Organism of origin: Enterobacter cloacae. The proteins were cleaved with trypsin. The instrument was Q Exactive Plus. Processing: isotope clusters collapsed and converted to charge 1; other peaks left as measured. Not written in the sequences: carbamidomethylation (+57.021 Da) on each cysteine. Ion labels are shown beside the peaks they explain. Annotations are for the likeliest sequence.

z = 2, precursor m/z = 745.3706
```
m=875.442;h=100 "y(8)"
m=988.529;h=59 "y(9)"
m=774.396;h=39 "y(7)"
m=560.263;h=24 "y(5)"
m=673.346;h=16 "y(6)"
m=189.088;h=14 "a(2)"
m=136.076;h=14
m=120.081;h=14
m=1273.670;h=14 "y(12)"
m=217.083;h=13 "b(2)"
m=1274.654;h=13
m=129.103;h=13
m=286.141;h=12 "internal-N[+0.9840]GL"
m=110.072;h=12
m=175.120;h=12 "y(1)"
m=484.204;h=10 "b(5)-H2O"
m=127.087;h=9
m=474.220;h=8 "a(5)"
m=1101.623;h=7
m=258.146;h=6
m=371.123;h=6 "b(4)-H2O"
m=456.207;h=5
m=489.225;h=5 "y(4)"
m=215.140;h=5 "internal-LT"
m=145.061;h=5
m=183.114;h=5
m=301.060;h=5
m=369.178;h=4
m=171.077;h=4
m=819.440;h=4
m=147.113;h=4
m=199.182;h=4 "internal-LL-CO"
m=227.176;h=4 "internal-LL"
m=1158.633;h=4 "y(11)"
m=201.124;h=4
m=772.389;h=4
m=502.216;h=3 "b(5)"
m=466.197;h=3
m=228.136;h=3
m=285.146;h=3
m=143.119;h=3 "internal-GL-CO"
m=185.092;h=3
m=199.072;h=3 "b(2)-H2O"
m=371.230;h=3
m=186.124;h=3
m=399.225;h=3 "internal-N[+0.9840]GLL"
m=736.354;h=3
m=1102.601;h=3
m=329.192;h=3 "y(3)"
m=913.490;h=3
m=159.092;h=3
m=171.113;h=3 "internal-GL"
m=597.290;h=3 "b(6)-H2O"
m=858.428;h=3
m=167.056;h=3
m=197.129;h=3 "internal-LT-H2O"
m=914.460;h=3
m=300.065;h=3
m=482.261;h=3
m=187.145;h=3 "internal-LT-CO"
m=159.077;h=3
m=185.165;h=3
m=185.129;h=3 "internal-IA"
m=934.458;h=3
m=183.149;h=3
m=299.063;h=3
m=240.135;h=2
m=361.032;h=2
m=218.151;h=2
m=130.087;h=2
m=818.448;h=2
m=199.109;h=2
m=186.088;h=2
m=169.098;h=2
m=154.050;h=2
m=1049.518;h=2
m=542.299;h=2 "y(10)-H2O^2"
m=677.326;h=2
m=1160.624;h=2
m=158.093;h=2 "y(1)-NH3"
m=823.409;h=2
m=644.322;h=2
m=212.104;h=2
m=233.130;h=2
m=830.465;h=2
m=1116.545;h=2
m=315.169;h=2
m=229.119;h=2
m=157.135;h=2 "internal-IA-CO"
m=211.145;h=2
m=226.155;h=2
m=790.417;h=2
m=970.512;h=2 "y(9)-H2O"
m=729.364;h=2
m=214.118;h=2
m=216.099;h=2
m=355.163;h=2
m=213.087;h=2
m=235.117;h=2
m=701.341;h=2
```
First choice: SEN[+0.9840]GLLTTIACGPR
Estimated probability: 0.99
Other contenders: none close
Calculated mass: 1488.7242 Da; Precursor mass error: +1.6 ppm; Intensity explained: 61%; Source protein: Glycerol kinase (glpK, A0ABD0BJI0); Measured neutral mass: 1488.727 Da; Residues whose order the peaks leave open: S1-E2, G4-L5, G12-P13